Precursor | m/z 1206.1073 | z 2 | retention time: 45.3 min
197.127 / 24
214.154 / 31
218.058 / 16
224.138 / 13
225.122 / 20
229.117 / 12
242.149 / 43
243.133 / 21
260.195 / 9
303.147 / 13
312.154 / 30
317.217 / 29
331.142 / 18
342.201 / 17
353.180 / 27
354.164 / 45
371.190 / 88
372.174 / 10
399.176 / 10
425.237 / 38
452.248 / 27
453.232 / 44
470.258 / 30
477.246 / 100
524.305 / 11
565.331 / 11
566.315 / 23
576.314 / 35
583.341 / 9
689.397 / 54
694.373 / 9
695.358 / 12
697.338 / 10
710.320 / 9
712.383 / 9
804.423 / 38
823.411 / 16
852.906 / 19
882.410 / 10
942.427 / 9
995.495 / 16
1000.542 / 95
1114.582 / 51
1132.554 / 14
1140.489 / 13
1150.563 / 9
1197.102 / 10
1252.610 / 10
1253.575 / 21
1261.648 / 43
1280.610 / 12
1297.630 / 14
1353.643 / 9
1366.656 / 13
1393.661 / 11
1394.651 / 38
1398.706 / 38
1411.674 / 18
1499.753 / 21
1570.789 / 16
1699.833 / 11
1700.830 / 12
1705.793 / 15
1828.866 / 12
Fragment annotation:
* 260.195 = y2
* 317.217 = y3
* 477.246 = y4
* 576.314 = y5
* 689.397 = y6
* 804.423 = y7
* 1000.542 = y9
* 1114.582 = y10
* 1261.648 = y11
* 1398.706 = y12
* 1499.753 = y13
* 1570.789 = y14
* 1699.833 = y15
* 1828.866 = y16
* 242.149 = b2
* 371.190 = b3
* 470.258 = b4
* 583.341 = b5
* 712.383 = b6
* 1150.563 = b10
* 1297.630 = b11
* 1411.674 = b12
* 224.138 = b2-H2O
* 225.122 = b2-NH3
* 353.180 = b3-H2O
* 354.164 = b3-NH3
* 452.248 = b4-H2O
* 453.232 = b4-NH3
* 565.331 = b5-H2O
* 566.315 = b5-NH3
* 694.373 = b6-H2O
* 695.358 = b6-NH3
* 823.411 = b7-H2O
* 995.495 = b9-H2O
* 1132.554 = b10-H2O
* 1280.610 = b11-NH3
* 1393.661 = b12-H2O
* 1394.651 = b12-NH3
* 697.338 = b12-H2O²⁺
* 1705.793 = b15-NH3
* 852.906 = b15-H2O²⁺
* 214.154 = a2
* 1197.102 = precursor-H2O²⁺
* 197.127 = PV internal
* 218.058 = C[Carbamidomethyl]G internal
* 229.117 = EV internal
* 243.133 = LE internal
* 312.154 = PVD internal
* 331.142 = C[Carbamidomethyl]GI internal
* 342.201 = LEV internal
* 372.174 = LEE internal
* 399.176 = HFN internal
* 425.237 = PVDL internal
* 524.305 = PVDLV internal
* 1700.830 = y15 iso1
Leading candidate: QLEVLEEATHFNPVDLVC[Carbamidomethyl]GIK
Assignment confidence: near certain, 99%
Modified residues: carbamidomethylation on C18
Formula: C107H171N27O34S
Monoisotopic mass: 2410.2202 Da
Intensity explained: 93%
Bonds covered: 17 of 20
Taxon: Flavobacterium johnsoniae
Precursor neutral mass: 2410.200 Da

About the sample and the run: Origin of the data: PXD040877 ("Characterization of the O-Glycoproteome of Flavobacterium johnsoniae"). Sample source (organism): Flavobacterium johnsoniae UW101. The sample: strain: UW101; material: soluble fraction; extract: SDS-PAGE gel bands, trypsin digest. Digestion: trypsin. Spectra from Orbitrap Fusion Lumos.